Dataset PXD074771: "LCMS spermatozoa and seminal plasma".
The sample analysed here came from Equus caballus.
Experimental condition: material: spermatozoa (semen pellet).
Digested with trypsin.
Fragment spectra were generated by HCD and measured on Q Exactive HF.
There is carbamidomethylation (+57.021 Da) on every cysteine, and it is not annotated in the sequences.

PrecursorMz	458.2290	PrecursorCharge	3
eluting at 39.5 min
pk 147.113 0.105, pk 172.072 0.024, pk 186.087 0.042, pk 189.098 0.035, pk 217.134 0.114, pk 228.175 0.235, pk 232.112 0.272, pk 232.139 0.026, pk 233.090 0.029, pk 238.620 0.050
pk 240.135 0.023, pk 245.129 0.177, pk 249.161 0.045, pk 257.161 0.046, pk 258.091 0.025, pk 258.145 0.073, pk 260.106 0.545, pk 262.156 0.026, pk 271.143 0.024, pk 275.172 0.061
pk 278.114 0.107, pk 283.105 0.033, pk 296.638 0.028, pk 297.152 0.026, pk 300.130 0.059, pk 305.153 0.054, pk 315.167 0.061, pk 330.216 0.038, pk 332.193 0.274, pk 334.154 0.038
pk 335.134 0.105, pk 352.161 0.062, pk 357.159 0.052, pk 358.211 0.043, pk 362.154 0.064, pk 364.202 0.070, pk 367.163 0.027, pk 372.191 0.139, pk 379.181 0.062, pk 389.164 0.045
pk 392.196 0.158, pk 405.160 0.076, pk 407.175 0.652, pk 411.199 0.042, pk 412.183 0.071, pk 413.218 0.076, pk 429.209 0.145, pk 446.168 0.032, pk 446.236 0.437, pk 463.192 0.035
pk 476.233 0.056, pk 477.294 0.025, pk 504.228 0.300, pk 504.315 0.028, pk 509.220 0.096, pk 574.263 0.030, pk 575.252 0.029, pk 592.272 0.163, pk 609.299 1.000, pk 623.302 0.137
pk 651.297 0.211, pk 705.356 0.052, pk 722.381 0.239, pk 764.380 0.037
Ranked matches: {"CVFPFIYNGQK": "99%"}
Precursor error: +0.5 ppm; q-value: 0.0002
Explained peaks:
- y5, 609.299
- b3, 407.175
- b2, 260.106
- y4, 446.236
- b4, 504.228
- y3, 332.193
- a2, 232.112
- y6, 722.381
- b5, 651.297
- internal FP, 245.129
- y5-NH3, 592.272
- internal FPF, 392.196
- y4-NH3, 429.209
- a5, 623.302
- internal FP-CO, 217.134
- internal YN, 278.114
- y1, 147.113
- internal YNG, 335.134
- y2-NH3, 258.145
- a3, 379.181
- y2, 275.172
- y3-NH3, 315.167
- internal NGQ, 300.130
- a4, 476.233
- y5++, 305.153
- y6-NH3, 705.356
- y2-H2O, 257.161
- b3-H2O, 389.164
- internal PFI, 358.211
- internal GQ, 186.087
- b6, 764.380
- internal YNGQ, 463.192
- y5-NH3++, 296.638
- internal NG, 172.072